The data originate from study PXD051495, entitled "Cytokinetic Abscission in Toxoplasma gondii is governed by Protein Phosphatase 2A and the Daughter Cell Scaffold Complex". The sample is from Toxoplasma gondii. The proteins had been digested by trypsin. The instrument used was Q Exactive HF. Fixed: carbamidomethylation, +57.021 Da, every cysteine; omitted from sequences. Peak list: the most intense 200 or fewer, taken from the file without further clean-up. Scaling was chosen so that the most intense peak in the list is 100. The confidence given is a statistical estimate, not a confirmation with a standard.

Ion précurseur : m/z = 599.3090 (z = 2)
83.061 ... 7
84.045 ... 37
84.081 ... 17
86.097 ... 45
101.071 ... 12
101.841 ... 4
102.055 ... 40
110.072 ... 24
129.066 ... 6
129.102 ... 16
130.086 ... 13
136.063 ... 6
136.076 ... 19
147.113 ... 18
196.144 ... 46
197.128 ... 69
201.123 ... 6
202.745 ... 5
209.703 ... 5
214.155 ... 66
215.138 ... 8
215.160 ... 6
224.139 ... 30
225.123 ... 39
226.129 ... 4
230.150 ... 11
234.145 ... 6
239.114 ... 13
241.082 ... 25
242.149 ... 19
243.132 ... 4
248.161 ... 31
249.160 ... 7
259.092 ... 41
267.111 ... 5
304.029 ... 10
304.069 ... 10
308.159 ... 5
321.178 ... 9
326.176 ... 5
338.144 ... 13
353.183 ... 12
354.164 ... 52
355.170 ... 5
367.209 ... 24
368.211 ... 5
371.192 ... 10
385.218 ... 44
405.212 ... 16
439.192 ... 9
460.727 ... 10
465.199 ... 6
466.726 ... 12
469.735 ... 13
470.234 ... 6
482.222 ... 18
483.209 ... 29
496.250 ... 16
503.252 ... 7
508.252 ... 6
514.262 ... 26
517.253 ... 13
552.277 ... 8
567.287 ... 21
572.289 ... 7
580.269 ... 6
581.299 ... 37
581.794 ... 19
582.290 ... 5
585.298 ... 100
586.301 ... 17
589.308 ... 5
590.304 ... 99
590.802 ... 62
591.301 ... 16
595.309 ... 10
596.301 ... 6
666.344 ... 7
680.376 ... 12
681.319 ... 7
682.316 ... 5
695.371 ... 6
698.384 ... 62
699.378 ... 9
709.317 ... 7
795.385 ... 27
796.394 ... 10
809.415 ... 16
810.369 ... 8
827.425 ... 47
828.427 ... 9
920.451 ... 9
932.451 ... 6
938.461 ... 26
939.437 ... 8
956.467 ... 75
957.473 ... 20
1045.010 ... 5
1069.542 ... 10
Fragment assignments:
m/z 147.113: y1
m/z 248.161: y2
m/z 385.218: y3
m/z 514.262: y4
m/z 585.298: y5
m/z 698.384: y6
m/z 827.425: y7
m/z 956.467: y8
m/z 1069.542: y9
m/z 242.149: b2
m/z 371.192: b3
m/z 129.102: y1-H2O
m/z 130.086: y1-NH3
m/z 230.150: y2-H2O
m/z 367.209: y3-H2O
m/z 496.250: y4-H2O
m/z 567.287: y5-H2O
m/z 680.376: y6-H2O
m/z 809.415: y7-H2O
m/z 405.212: y7-H2O 2+
m/z 938.461: y8-H2O
m/z 939.437: y8-NH3
m/z 469.735: y8-H2O 2+
m/z 224.139: b2-H2O
m/z 225.123: b2-NH3
m/z 353.183: b3-H2O
m/z 354.164: b3-NH3
m/z 482.222: b4-H2O
m/z 483.209: b4-NH3
m/z 595.309: b5-H2O
m/z 666.344: b6-H2O
m/z 795.385: b7-H2O
m/z 932.451: b8-H2O
m/z 466.726: b8-H2O 2+
m/z 517.253: b9-H2O 2+
m/z 101.071: a1
m/z 214.155: a2
m/z 590.304: parent-H2O 2+
m/z 215.138: internal LE-CO
m/z 239.114: internal HT
m/z 241.082: internal EE-H2O
m/z 243.132: internal LE
m/z 259.092: internal EE
m/z 267.111: internal EH
m/z 338.144: internal AEH
m/z 439.192: internal AEHT
m/z 84.045: immonium E-H2O
m/z 84.081: immonium K-NH3
m/z 86.097: immonium L/I
m/z 102.055: immonium E
m/z 110.072: immonium H
m/z 215.160: a2 13C
m/z 355.170: b3-NH3 13C
m/z 368.211: y3-H2O 13C
m/z 470.234: y8-H2O 2+ 13C
m/z 586.301: y5 13C
m/z 590.802: parent-H2O 2+ 13C
m/z 591.301: parent-H2O 2+ 13C2
m/z 796.394: b7-H2O 13C
m/z 828.427: y7 13C
m/z 957.473: y8 13C
Best candidate: QLEEIAEHTK
Reliability: 99%
Competing matches: none in contention
Molecular formula: C51H84N14O19
Share of listed intensity explained: 79%
Cleavages seen: 9 of 9
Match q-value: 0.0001
Order not fixed by the main ion series: none